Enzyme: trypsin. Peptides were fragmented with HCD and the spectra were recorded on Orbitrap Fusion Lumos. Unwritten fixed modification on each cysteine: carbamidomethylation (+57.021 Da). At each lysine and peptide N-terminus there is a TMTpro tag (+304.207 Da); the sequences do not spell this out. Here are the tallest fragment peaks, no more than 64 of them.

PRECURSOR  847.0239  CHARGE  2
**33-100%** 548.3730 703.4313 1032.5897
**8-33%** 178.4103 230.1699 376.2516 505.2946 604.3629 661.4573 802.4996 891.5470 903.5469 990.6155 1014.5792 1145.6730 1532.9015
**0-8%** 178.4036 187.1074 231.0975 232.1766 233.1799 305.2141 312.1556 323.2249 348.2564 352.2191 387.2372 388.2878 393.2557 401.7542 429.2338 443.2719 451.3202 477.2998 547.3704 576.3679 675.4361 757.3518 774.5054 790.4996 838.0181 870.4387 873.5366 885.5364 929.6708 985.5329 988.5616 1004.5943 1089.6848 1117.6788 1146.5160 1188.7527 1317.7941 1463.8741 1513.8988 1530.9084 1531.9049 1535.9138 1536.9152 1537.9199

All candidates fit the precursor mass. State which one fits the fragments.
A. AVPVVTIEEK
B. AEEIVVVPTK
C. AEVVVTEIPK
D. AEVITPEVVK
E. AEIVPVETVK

Answer: C (AEVVVTEIPK).

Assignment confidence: 0.99
What each peak is: int TE 231.10; whole tag 305.21; a1 348.26; b1 376.25; int VVTE 429.23; y1 451.32; a2 477.30; b2 505.29; y2 548.37; a3 576.37; b3 604.36; y3 661.46; a4 675.44; b4 703.43; a5 774.51; y4 790.50; b5 802.50; parent-H2O++ 838.02; y5-H2O 873.54; b6-H2O 885.54; y5 891.55; b6 903.55; y6 990.62; a7 1004.59; b7-H2O 1014.58; b7 1032.59; y7 1089.68; a8 1117.68; b8 1145.67; y8 1188.75; y9 1317.79